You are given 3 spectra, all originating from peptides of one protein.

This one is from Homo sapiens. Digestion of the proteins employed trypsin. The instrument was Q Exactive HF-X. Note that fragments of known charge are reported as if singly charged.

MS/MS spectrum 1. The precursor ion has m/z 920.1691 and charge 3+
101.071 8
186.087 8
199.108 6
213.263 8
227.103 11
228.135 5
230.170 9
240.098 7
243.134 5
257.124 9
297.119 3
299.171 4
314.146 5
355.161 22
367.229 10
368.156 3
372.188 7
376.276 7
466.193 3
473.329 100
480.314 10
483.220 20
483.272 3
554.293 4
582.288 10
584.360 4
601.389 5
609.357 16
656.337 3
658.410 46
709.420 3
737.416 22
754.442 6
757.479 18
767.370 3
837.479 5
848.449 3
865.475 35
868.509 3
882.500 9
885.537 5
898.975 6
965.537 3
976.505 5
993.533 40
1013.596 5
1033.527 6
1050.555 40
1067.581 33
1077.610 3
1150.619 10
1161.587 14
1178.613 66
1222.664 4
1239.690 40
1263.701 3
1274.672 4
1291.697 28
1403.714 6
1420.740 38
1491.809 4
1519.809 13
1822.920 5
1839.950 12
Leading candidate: (tmt)-HLEQQQGQLEVPEQQVGQPK(tmt) [confident]
Peaks accounted for:
Q immonium	101.071
internal QG	186.087
internal PE-CO	199.108
internal PE	227.103
internal QV	228.135
intact tag	230.170
internal LE	243.134
internal QQ	257.124
internal GQL	299.171
internal QQG	314.146
internal PEQ	355.161
b1	367.229
y1	376.276
y2	473.329
b2	480.314
internal PEQQ	483.220
internal PEQQV	582.288
y3-NH3	584.360
y3	601.389
b3	609.357
y4	658.410
a4	709.420
b4	737.416
y5	757.479
a5	837.479
b5-NH3	848.449
b5	865.475
y6-NH3	868.509
y6	885.537
a6	965.537
b6-NH3	976.505
b6	993.533
y7	1013.596
b7-NH3	1033.527
b7	1050.555
a8	1150.619
b8-NH3	1161.587
b8	1178.613
y9-NH3	1222.664
y9	1239.690
a9	1263.701
b9-NH3	1274.672
b9	1291.697
b10-NH3	1403.714
b10	1420.740
a11	1491.809
b11	1519.809

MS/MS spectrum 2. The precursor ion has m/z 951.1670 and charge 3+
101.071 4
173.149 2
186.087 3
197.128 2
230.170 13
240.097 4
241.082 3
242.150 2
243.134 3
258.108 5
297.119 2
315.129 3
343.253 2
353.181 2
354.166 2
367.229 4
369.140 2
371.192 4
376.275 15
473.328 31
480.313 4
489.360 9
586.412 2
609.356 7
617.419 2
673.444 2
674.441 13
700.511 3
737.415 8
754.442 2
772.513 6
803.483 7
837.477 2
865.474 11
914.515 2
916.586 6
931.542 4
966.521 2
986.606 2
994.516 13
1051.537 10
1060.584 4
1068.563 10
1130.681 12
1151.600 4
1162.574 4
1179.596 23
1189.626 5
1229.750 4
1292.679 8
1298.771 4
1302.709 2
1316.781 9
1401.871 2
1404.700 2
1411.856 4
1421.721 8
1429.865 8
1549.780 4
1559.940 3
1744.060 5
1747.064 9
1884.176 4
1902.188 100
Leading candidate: (tmt)-HLEQQEGQLEQLEEQEGQLK(tmt) [confident]
Peaks accounted for:
Q immonium	101.071
intact tag	230.170
internal QEG-H2O	297.119
internal QEG	315.129
internal LEQ-H2O	353.181
b1	367.229
internal LEQ	371.192
y1	376.275
b2	480.313
y2	489.360
b3	609.356
y3	617.419
y4	674.441
b4	737.415
y5	803.483
a5	837.477
b5	865.474
y6-NH3	914.515
y6	931.542
a6	966.521
b6	994.516
b7	1051.537
y7	1060.584
a8	1151.600
b8-NH3	1162.574
b8	1179.596
y8	1189.626
b9	1292.679
y9	1302.709
b10-NH3	1404.700
b10	1421.721
b11	1549.780

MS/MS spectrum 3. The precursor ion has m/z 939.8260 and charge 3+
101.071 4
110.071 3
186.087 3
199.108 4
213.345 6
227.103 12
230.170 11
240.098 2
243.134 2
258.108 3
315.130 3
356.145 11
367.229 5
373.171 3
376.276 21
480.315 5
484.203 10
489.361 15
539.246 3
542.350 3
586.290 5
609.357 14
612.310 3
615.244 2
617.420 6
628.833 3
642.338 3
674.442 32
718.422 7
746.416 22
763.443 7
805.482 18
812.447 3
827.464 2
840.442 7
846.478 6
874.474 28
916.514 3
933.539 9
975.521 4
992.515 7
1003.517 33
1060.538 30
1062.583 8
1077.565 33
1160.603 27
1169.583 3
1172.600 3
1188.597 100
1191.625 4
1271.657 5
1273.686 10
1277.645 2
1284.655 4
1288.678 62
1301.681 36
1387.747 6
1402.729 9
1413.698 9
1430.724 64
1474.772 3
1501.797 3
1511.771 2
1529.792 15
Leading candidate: (tmt)-HLEHQEGQLEVPEEQMGQLK(tmt) [confident]
Peaks accounted for:
Q immonium	101.071
H immonium	110.071
internal GQ	186.087
internal PE-CO	199.108
internal PE	227.103
intact tag	230.170
internal QE-H2O	240.098
internal LE	243.134
internal QE	258.108
internal QEG	315.130
internal PEE	356.145
b1	367.229
y1	376.276
b2	480.315
internal PEEQ	484.203
y2	489.361
b8-NH3++	586.290
b3	609.357
internal PEEQM	615.244
y3	617.420
b9-H2O++	642.338
y4	674.442
a4	718.422
b4	746.416
y5	805.482
a5	846.478
b5	874.474
y6-NH3	916.514
y6	933.539
a6	975.521
b6	1003.517
b7	1060.538
y7	1062.583
a8	1160.603
y18++	1169.583
b8	1188.597
y8	1191.625
y9-NH3	1271.657
a9	1273.686
b9-NH3	1284.655
y9	1288.678
b9	1301.681
y10	1387.747
a10	1402.729
b10-NH3	1413.698
b10	1430.724
a11	1501.797
b11-H2O	1511.771
b11	1529.792

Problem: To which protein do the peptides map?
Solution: Involucrin (IVL, P07476).

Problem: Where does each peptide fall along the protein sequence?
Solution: HLEHQEGQLEVPEEQMGQLK (265-284), HLEQQEGQLEQLEEQEGQLK (325-344), HLEQQQGQLEVPEQQVGQPK (442-461).

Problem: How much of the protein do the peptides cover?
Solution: 60 of 585 residues (10%).